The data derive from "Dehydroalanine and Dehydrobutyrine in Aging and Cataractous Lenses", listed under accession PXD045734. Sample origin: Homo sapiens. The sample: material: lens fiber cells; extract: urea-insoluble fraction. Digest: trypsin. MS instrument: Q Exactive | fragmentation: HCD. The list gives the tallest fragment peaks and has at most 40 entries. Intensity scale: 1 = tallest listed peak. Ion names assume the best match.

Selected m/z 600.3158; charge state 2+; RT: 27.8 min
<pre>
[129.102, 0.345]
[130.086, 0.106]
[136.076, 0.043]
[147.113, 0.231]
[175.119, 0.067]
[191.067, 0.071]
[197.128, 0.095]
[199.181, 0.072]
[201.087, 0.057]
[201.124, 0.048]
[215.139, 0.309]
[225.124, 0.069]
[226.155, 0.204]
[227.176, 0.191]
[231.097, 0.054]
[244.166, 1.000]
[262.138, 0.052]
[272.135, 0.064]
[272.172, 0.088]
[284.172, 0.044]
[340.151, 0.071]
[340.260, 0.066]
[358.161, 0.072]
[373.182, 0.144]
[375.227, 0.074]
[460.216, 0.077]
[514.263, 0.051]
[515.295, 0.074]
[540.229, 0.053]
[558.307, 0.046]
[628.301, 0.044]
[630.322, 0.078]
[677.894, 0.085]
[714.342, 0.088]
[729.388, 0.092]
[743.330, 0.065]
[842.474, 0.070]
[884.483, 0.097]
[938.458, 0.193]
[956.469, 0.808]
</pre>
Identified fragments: 147.113 y1 | 244.166 y2 | 515.295 y4 | 630.322 y5 | 729.388 y6 | 842.474 y7 | 358.161 b3 | 956.469 b8 | 129.102 y1-18 | 130.086 y1-17 | 226.155 y2-18 | 225.124 b2-18 | 340.151 b3-18 | 938.458 b8-18 | 215.139 a2 | 272.135 int. N[+0.9840]R
Proposed sequence: EIDLVN[+0.9840]RDPK
P(correct): 0.90
Mods: deamidation on N6
Error: -1.9 ppm
Intensity explained: 68%
Measured neutral mass: 1198.617 Da
Residues whose order the peaks leave open: E1-D3, R7-D8